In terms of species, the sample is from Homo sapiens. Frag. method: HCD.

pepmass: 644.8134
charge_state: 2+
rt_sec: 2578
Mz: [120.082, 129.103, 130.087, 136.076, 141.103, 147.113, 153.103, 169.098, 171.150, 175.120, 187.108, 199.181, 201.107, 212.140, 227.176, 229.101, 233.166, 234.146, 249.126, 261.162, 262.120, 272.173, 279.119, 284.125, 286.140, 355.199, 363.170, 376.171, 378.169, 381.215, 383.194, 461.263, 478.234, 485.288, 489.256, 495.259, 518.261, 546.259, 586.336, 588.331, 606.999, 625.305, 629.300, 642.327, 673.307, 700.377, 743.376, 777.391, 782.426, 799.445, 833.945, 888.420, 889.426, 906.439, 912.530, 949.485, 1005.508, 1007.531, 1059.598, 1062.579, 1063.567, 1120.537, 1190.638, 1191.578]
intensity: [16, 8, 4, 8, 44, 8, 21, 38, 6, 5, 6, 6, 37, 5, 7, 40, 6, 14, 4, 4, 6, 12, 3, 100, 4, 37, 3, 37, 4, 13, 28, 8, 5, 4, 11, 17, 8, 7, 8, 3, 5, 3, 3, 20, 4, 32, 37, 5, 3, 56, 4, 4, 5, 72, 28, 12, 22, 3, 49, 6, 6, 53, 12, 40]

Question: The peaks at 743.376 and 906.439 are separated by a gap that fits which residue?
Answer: For a gap of 163.063, the match is tyrosine (Y), with residue mass 163.063.

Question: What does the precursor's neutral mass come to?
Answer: Result 1287.612 Da; calc: (m/z − 1.00728) × 2.

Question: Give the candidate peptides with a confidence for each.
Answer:
#1 PADVYTFNFSK, secure

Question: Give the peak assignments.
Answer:
- 147.113: y1
- 234.146: y2
- 381.215: y3
- 495.259: y4
- 642.327: y5
- 743.376: y6
- 906.439: y7
- 1005.508: y8
- 1120.537: y9
- 1191.578: y10
- 169.098: b2
- 284.125: b3
- 383.194: b4
- 546.259: b5
- 129.103: y1-H2O
- 130.087: y1-NH3
- 478.234: y4-NH3
- 625.305: y5-NH3
- 629.300: b6-H2O
- 141.103: a2
- 355.199: a4
- 518.261: a5
- 249.126: internal TF
- 262.120: internal FN
- 286.140: internal ADV
- 363.170: internal TFN
- 378.169: internal DVY
- 120.082: immonium F
- 136.076: immonium Y

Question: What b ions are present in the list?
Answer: b2, b3, b4 and b5.